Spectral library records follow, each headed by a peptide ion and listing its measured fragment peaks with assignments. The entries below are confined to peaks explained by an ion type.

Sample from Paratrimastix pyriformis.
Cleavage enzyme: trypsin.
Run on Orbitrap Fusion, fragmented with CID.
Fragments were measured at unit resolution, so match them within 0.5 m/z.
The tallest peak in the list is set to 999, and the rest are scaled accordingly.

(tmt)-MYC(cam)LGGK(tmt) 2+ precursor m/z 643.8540
m=333.3 h=226 <a1>
m=361.3 h=482 <b1>
m=362.4 h=15 <b1 M+1>
m=376.3 h=97 <y1>
m=377.2 h=11 <y1 M+1>
m=433.3 h=204 <y2>
m=490.3 h=805 <y3>
m=491.1 h=26 <y3 M+1>
m=496.3 h=103 <a2>
m=524.3 h=420 <b2>
m=525.3 h=55 <b2 M+1>
m=603.4 h=513 <y4>
m=604.4 h=21 <y4 M+1>
m=635.0 h=238 <parent-H2O++>
m=656.3 h=82 <a3>
m=684.3 h=442 <b3>
m=685.4 h=21 <b3 M+1>
m=746.4 h=55 <y5-NH3>
m=763.4 h=562 <y5>
m=764.3 h=29 <y5 M+1>
m=769.4 h=137 <a4>
m=797.4 h=356 <b4>
m=854.5 h=144 <b5>
m=911.4 h=68 <b6>
m=926.6 h=999 <y6>
Estimated probability: 99%

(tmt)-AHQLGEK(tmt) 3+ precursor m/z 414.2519
m=283.8 h=999 <b3++>
m=301.3 h=38 <b1>
m=338.3 h=33 <y4++>
m=340.3 h=547 <b4++>
m=368.8 h=250 <b5++>
m=376.4 h=208 <y1>
m=377.5 h=32 <y1 M+1>
m=393.5 h=219 <y5-H2O++>
m=402.5 h=106 <y5++>
m=408.6 h=591 <parent-H2O+++>
m=433.4 h=138 <b6++>
m=438.3 h=347 <b2>
m=439.3 h=52 <b2 M+1>
m=505.3 h=140 <y2>
m=506.4 h=18 <y2 M+1>
m=562.4 h=806 <y3>
m=563.4 h=87 <y3 M+1>
m=566.3 h=111 <b3>
m=567.3 h=20 <b3 M+1>
m=675.4 h=166 <y4>
m=676.6 h=27 <y4 M+1>
Estimated probability: 99%

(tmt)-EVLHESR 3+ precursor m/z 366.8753
m=110.1 h=259 <immonium H>
m=175.2 h=72 <y1>
m=262.2 h=467 <y2>
m=264.8 h=992 <y4++>
m=321.4 h=87 <y5++>
m=354.9 h=461 <b4++>
m=359.2 h=167 <b1>
m=360.2 h=16 <b1 M+1>
m=361.0 h=328 <parent-H2O+++>
m=373.2 h=100 <y3-H2O>
m=391.2 h=999 <y3>
m=392.3 h=92 <y3 M+1>
m=419.4 h=221 <b5++>
m=430.3 h=43 <a2>
m=458.3 h=689 <b2>
m=459.3 h=59 <b2 M+1>
m=462.7 h=33 <b6++>
m=528.3 h=468 <y4>
m=529.2 h=87 <y4 M+1>
m=543.4 h=41 <a3>
m=571.3 h=983 <b3>
m=572.3 h=165 <b3 M+1>
m=641.3 h=21 <y5>
Estimated probability: 99%

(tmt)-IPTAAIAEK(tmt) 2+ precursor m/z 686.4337
m=315.3 h=137 <a1>
m=343.3 h=318 <b1>
m=376.4 h=67 <y1>
m=505.3 h=45 <y2>
m=515.3 h=31 <y8++>
m=576.3 h=101 <y3>
m=612.4 h=37 <b4>
m=677.5 h=56 <parent-H2O++>
m=760.5 h=51 <y5>
m=796.6 h=41 <b6>
m=831.5 h=29 <y6>
m=867.6 h=25 <b7>
m=996.7 h=45 <b8>
m=1029.8 h=999 <y8>
Estimated probability: 99%

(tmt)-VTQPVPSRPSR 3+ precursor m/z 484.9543
m=175.2 h=45 <y1>
m=329.3 h=89 <b1>
m=350.3 h=190 <y6++>
m=359.3 h=82 <y3>
m=360.2 h=14 <y3 M+1>
m=412.3 h=43 <b2-H2O>
m=430.3 h=79 <b2>
m=431.3 h=13 <b2 M+1>
m=448.5 h=135 <y8++>
m=478.9 h=539 <parent-H2O+++>
m=547.9 h=121 <b8++>
m=558.3 h=999 <b3>
m=559.4 h=140 <b3 M+1>
m=562.9 h=221 <y10++>
m=639.8 h=357 <b10++>
m=682.3 h=530 <y6-NH3>
m=699.4 h=457 <y6>
m=700.5 h=68 <y6 M+1>
m=754.4 h=101 <b5>
m=755.5 h=32 <b5 M+1>
Estimated probability: 99%